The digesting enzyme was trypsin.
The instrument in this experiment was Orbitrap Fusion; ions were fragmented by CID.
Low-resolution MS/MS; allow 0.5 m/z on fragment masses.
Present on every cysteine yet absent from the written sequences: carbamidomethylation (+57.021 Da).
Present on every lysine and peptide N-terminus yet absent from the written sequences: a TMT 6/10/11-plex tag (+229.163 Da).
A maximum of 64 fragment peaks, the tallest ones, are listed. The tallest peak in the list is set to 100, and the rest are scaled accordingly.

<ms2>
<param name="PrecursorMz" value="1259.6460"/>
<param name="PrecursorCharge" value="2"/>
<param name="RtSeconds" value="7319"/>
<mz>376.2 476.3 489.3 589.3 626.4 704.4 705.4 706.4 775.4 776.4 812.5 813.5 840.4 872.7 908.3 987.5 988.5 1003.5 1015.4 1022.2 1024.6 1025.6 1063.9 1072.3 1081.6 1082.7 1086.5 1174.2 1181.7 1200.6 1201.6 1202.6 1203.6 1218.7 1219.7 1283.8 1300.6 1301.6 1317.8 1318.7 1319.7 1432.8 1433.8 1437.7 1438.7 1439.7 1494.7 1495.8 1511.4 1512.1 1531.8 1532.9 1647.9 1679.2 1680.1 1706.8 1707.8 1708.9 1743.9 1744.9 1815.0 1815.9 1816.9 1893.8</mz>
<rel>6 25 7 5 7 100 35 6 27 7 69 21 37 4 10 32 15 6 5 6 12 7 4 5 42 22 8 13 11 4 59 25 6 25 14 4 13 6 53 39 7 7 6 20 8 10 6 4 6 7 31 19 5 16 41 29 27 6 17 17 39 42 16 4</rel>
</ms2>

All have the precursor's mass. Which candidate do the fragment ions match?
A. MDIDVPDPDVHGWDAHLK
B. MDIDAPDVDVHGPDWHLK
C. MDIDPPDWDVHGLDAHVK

B
b and y ion matches: 13 for A, 28 for B and 10 for C.

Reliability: 0.99
Fragment annotation: 376.2 y1+; 476.3 b2+; 489.3 y2+; 589.3 b3+; 626.4 y3+; 704.4 b4+; 705.4 b4+ M+1; 775.4 b5+; 776.4 b5+ M+1; 812.5 y4+; 813.5 y4+ M+1; 872.7 y13++; 908.3 y14++; 987.5 b7+; 988.5 b7+ M+1; 1022.2 y16++; 1024.6 y6+; 1025.6 y6+ M+1; 1081.6 y7+; 1082.7 y7+ M+1; 1086.5 b8+; 1200.6 y8-H2O+; 1201.6 b9+; 1202.6 b9+ M+1; 1218.7 y8+; 1219.7 y8+ M+1; 1300.6 b10+; 1301.6 b10+ M+1; 1317.8 y9+; 1318.7 y9+ M+1; 1432.8 y10+; 1433.8 y10+ M+1; 1437.7 b11+; 1438.7 b11+ M+1; 1494.7 b12+; 1495.8 b12+ M+1; 1531.8 y11+; 1532.9 y11+ M+1; 1706.8 b14+; 1707.8 b14+ M+1; 1743.9 y13+; 1744.9 y13+ M+1; 1815.0 y14+; 1815.9 y14+ M+1